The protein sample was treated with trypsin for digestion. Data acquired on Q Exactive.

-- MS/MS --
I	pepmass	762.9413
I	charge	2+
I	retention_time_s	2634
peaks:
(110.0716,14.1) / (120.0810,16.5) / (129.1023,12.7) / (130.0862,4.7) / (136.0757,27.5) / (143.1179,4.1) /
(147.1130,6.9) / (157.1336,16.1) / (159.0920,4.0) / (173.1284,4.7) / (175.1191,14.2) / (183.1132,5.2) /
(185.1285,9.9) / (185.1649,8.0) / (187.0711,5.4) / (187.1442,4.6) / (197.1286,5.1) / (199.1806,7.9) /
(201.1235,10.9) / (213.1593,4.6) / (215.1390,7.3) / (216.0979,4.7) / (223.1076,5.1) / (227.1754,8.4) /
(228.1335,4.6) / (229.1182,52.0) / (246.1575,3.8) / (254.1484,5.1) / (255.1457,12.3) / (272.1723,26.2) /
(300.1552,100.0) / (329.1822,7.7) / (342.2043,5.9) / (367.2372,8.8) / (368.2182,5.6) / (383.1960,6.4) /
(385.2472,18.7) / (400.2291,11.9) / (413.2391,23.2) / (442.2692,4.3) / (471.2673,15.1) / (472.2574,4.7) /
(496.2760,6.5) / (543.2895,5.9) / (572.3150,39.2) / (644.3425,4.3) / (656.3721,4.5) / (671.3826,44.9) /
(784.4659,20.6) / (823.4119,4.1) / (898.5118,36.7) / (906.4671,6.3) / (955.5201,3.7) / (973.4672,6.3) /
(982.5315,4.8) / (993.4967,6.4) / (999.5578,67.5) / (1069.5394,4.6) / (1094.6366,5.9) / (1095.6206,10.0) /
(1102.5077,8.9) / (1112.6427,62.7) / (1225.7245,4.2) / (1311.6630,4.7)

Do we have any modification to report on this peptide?
The answer is no.

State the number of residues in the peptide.
14 amino acid residues.

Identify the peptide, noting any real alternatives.
LDAILTNLVTAQPR
Reliability: almost certain

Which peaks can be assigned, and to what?
int. AI-CO = 157.1336, y1 = 175.1191, int. AI = 185.1285, int. LV-CO = 185.1649, int. DA = 187.0711, int. LT-CO = 187.1442, int. LT-H2O = 197.1286, int. IL-CO = 199.1806, a2 = 201.1235, int. LV = 213.1593, int. LT = 215.1390, int. TN = 216.0979, int. IL = 227.1754, int. NL = 228.1335, b2 = 229.1182, y2-NH3 = 255.1457, y2 = 272.1723, b3 = 300.1552, int. LTN = 329.1822, a4 = 385.2472, y3 = 400.2291, b4 = 413.2391, int. ILTN = 442.2692, y4 = 471.2673, y5 = 572.3150, y6 = 671.3826, y7 = 784.4659, y8 = 898.5118, y9-NH3 = 982.5315, y9 = 999.5578, y10-H2O = 1094.6366, y10-NH3 = 1095.6206, y10 = 1112.6427, y11 = 1225.7245

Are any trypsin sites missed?
Zero missed sites.

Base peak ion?
Identity of m/z 300.1552: b3 - the first 3 residues (LDA), charge 1+.

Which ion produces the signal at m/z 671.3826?
The ion at m/z 671.3826 is y6, corresponding to the last 6 residues (VTAQPR), charge 1+.